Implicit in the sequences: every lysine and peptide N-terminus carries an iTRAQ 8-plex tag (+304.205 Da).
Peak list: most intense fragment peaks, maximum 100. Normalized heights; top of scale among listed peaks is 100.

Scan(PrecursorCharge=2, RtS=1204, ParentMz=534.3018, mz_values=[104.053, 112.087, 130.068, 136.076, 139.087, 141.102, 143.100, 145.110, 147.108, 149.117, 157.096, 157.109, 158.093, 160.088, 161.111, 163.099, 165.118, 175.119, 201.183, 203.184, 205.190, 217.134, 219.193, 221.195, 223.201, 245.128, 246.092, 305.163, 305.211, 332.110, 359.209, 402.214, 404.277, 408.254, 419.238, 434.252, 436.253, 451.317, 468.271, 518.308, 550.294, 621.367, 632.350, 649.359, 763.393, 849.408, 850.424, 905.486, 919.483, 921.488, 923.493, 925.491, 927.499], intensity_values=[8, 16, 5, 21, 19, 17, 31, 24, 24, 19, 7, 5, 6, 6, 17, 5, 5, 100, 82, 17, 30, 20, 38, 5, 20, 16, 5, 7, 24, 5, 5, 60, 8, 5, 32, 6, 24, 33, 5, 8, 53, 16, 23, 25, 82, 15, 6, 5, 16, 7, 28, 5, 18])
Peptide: MGGVMLR, probability 85%
Formula: C38[13C]7H82N13[15N]O11S2
Mass error: -4.1 ppm
Matched intensity: 37%
Bonds covered: 4 of 6
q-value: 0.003
Organism: Acanthochromis polyacanthus
Precursor neutral mass: 1066.589 Da
Assignments:
imm M: 104.053
imm R-NH3: 112.087
y1-H2O: 157.109
y1-NH3: 158.093
y1: 175.119
whole tag: 305.211
y3-NH3: 402.214
a1: 408.254
y3: 419.238
b1: 436.253
y4: 518.308
b3: 550.294
a4: 621.367
y6: 632.350
b4: 649.359

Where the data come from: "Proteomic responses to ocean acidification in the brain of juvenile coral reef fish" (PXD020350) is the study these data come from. This sample is of Acanthochromis polyacanthus origin. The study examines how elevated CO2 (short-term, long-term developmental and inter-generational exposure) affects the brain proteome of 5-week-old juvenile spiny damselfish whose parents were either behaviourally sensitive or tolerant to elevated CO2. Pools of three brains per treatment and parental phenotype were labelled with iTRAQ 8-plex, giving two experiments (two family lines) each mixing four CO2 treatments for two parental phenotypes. Sample details: material: whole brain; time: juvenile, 5 weeks old; extract: protein, tryptic peptides, SCX fractionated; mixed channels: control and elevated CO2 (short-term, long-term, inter-generational) for sensitive and tolerant parental phenotypes. Protease: trypsin. Instrument = Q Exactive HF.